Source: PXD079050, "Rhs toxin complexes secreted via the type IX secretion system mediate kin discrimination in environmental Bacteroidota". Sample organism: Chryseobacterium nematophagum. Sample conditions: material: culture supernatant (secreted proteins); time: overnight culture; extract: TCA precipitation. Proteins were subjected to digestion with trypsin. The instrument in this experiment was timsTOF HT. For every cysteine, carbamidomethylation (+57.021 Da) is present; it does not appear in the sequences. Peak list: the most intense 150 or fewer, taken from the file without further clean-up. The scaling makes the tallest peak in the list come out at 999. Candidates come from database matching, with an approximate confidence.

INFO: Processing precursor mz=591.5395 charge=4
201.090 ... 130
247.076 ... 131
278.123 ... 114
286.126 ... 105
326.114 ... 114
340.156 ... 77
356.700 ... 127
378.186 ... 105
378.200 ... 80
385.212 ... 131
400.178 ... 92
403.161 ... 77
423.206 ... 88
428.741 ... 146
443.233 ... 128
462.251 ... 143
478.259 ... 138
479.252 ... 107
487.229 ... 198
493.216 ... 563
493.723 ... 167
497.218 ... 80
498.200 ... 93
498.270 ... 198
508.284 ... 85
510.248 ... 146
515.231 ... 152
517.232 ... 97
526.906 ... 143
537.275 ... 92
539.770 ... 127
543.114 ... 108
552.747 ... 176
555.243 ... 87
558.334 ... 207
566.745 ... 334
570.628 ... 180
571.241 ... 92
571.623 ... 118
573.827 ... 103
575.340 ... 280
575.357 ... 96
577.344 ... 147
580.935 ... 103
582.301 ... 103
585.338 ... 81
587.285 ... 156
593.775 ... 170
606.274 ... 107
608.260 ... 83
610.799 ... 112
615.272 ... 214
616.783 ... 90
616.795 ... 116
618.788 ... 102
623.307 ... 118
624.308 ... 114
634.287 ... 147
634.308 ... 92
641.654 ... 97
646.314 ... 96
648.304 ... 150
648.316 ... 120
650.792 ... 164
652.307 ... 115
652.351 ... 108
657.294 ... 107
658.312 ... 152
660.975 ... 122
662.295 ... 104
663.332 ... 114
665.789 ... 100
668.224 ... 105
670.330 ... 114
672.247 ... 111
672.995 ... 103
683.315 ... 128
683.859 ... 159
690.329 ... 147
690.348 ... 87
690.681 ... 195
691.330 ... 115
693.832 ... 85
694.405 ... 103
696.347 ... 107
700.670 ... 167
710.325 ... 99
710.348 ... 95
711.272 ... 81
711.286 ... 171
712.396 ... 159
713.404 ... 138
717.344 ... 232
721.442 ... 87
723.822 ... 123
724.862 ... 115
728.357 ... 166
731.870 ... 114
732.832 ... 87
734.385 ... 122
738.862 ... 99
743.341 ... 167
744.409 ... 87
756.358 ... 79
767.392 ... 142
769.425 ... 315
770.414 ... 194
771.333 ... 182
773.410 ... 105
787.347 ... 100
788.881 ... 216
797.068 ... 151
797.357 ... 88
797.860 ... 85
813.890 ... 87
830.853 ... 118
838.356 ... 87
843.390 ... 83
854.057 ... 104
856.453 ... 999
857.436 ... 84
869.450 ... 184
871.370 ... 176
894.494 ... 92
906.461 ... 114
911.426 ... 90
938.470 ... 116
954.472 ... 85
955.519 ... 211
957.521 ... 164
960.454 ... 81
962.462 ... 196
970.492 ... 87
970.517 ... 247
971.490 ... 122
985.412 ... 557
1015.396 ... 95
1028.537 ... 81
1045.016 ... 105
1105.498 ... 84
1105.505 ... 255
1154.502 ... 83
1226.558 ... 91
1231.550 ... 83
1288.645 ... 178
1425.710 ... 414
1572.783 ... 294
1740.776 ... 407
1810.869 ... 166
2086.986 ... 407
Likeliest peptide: YIFETHFHADFVSGHLDLSK
Reliability: high, 99%
Next best: none close
Precursor error: -3.9 ppm; Intensity explained: 21%; Backbone bonds with an ion: 12 of 19; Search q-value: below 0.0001
Matched peaks: 356.700 [y6++], 385.212 [y7++], 462.251 [y4+], 478.259 [y9++], 570.628 [y15+++], 575.340 [y5+], 587.285 [precursor-NH3++++], 696.347 [y18+++], 712.396 [y6+], 713.404 [y6+ isotope], 769.425 [y7+], 856.453 [y8+], 955.519 [y9+], 1288.645 [y12+], 1425.710 [y13+], 1572.783 [y14+], 1810.869 [y16+], 2086.986 [y18+]